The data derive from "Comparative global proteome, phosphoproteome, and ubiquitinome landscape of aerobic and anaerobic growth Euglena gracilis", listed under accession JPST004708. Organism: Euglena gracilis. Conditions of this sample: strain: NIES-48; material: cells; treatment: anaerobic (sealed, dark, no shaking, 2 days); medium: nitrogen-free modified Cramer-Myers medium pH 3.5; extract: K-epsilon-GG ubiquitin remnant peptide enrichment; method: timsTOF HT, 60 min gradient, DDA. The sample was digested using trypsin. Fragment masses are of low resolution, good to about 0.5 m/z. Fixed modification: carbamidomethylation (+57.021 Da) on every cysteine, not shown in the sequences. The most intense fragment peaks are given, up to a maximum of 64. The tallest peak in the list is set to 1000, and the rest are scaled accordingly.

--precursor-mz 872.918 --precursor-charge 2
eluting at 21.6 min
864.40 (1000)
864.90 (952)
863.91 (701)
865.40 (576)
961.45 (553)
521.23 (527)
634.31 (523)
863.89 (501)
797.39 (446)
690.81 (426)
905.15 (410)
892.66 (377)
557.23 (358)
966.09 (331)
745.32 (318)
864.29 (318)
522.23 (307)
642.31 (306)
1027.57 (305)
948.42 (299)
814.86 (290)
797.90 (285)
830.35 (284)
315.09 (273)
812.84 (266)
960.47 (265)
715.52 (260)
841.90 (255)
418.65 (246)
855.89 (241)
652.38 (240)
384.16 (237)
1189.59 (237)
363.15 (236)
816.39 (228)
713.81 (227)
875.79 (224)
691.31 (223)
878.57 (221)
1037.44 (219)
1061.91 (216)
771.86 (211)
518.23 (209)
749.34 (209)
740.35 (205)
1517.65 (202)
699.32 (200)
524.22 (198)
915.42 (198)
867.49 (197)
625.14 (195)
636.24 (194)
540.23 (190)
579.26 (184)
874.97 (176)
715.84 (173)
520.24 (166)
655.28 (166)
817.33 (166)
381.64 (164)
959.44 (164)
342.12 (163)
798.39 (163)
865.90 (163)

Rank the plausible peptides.
1. EGQK(gg)DIYYITGESK: very high, 99%

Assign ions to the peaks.
* 864.90 = prec-NH3 2+
* 863.91 = prec-H2O 2+
* 521.23 = y5
* 634.31 = y6
* 797.39 = y7
* 557.23 = b4
* 948.42 = b7
* 315.09 = b3
* 960.47 = y8
* 363.15 = y3
* 540.23 = b4-NH3
* 715.84 = y11 2+
* 655.28 = b5-NH3

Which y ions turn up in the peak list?
y3, y5, y6, y7, y8 and y11.

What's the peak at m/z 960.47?
m/z 960.47: y8, the last 8 residues (YYITGESK), charge 1+.

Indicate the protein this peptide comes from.
Heat shock protein 90 (Q6WGI6), residues 434 to 447; number of other genes with the same peptide: 1.

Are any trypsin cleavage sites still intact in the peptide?
None present.